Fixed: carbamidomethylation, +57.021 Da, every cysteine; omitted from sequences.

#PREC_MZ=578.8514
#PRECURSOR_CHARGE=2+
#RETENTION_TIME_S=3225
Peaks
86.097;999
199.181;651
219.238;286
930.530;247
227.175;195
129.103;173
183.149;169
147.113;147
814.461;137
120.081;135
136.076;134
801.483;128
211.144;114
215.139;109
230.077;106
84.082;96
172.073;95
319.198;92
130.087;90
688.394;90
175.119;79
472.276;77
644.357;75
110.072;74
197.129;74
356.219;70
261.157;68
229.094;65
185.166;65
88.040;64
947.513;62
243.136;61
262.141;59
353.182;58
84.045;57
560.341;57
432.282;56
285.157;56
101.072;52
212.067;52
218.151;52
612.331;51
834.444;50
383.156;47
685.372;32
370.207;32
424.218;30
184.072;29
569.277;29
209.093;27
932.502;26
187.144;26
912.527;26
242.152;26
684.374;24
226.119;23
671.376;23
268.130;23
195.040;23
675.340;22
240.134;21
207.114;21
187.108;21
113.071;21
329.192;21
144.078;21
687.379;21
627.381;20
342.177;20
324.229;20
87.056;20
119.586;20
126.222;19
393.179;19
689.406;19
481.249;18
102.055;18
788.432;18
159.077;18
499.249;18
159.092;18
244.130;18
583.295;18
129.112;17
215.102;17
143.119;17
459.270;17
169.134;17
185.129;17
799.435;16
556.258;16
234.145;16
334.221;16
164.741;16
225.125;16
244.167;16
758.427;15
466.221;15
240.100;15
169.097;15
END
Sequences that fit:
1. LIELQQITAK 0.99
Monoisotopic mass: 1155.6863 Da
Mass error: +1.7 ppm
Backbone bonds with an ion: 8 of 9
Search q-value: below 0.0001
From protein: ubiquitinyl hydrolase 1 (Otud6, Q8MRW3)
Observed mass: 1155.688 Da
Order not shown by the fragments: none
What each peak is:
* 147.113 = y1
* 218.151 = y2
* 319.198 = y3
* 432.282 = y4
* 560.341 = y5
* 688.394 = y6
* 801.483 = y7
* 930.530 = y8
* 227.175 = b2
* 356.219 = b3
* 129.103 = y1-18
* 130.087 = y1-17
* 671.376 = y6-17
* 199.181 = a2
* 187.144 = int. IT-28
* 197.129 = int. IT-18
* 215.139 = int. IT
* 225.125 = int. IE-18
* 242.152 = int. LQ
* 243.136 = int. IE
* 370.207 = int. LQQ
* 499.249 = int. ELQQ
* 84.045 = Imm-E-18
* 84.082 = Imm-K-17
* 86.097 = Imm-L/I
* 101.072 = Imm-Q
* 102.055 = Imm-E

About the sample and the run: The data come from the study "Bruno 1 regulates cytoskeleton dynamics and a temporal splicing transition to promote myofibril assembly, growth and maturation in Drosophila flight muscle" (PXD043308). This one is from Drosophila melanogaster. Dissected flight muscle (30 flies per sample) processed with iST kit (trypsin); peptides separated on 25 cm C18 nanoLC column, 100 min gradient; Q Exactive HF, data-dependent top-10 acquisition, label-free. Digestion enzyme: trypsin. The mass spectrometer used was Q Exactive HF, with HCD as the fragmentation method.